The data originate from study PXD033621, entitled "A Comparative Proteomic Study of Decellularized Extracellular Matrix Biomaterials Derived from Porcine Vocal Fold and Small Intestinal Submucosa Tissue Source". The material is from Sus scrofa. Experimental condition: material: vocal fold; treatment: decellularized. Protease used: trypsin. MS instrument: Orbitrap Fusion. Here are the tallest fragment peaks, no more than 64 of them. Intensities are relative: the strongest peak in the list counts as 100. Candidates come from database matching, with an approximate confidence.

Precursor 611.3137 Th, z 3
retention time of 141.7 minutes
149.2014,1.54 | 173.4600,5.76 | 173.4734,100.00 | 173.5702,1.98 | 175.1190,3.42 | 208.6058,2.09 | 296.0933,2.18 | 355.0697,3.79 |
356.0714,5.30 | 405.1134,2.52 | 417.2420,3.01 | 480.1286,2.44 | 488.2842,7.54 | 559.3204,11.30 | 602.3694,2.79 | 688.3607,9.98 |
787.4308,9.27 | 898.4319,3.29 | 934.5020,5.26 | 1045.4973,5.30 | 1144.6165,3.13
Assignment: GIDQC[+58.0055]IPLFVEAALER
Probability: 99%
Mods: carboxymethylation on C5; Molecular formula: C81H130N20O26S; Theoretical neutral mass: 1830.9186 Da; Precursor error: +0.4 ppm; Share of listed intensity explained: 32%; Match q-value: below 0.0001; Precursor neutral mass: 1830.919 Da; Order not shown by the fragments: G1-I6, P7-L8, L14-E15
Explained peaks:
| m/z | ion |
|---|---|
| 175.1190 | y1 |
| 417.2420 | y3 |
| 488.2842 | y4 |
| 559.3204 | y5 |
| 688.3607 | y6 |
| 787.4308 | y7 |
| 934.5020 | y8 |
| 1144.6165 | y10 |
| 898.4319 | b8 |
| 1045.4973 | b9 |